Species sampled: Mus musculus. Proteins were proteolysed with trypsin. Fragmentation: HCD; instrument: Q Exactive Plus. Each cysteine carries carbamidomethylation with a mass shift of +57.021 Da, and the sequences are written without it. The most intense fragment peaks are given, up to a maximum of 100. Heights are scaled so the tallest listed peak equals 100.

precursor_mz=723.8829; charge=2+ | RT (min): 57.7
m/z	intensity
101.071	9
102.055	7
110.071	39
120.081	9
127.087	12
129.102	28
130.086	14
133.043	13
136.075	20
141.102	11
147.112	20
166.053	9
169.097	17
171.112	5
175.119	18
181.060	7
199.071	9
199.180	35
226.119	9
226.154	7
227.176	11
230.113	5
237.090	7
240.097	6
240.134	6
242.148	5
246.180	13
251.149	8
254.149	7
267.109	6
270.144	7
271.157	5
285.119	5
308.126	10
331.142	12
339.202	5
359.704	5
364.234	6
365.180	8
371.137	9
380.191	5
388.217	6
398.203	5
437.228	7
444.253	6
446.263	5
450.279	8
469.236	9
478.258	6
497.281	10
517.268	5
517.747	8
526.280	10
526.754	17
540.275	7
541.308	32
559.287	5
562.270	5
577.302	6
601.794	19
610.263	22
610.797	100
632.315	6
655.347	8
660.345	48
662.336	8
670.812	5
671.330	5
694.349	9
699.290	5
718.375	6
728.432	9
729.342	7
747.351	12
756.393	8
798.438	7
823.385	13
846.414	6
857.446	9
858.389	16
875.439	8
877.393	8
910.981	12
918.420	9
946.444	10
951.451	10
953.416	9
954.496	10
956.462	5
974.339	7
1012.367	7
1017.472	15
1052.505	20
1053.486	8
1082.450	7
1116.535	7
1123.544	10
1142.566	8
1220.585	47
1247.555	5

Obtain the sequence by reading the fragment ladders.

The precursor, m/z 723.8829 with charge state 2+, has neutral mass 1445.751 Da.

The y ions, taken from the C-terminus, build up from water plus a proton (19.018):
y1 147.112: +128.094 = K
y3 450.279: +303.167 = maybe F + R; order not shown
y5 694.349: +244.070 = maybe D + E, or M(+15.99) + P; order not shown
y6 823.385: +129.036 = E
y7 951.451: +128.066 = Q
y8 1052.505: +101.054 = T
y9 1123.544: +71.039 = A
y10 1220.585: +97.041 = P
Taking the last y ion from MH+ leaves 226.17 = a gap consistent with L/I + L/I

Putting the steps together: (226.17 Da)PATQE(244.070 Da)(303.167 Da)K. This is not a full sequence.

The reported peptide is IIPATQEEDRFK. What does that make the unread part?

II weighs 226.168, for the gap of 226.17.
ED weighs 244.070, for the gap of 244.070.
RF weighs 303.170, for the gap of 303.167.
The peptide's calculated mass is 1445.751 Da.

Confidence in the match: high
Peak assignments: 610.80 y10++ | 1220.59 y10 | 199.18 a2 | 129.10 y1-H2O | 147.11 y1 | 1052.51 y8 | 601.79 y10-H2O++ | 526.75 y8++ | 130.09 y1-NH3 | 823.39 y6 | 227.18 b2 | 951.45 y7 | 1123.54 y9 | 101.07 imm Q | 120.08 imm F | 694.35 y5 | 450.28 y3 | 517.75 y8-H2O++ | 102.06 imm E | 270.14 int. PAT | 577.30 b10++ | 398.20 int. PATQ | 562.27 y9++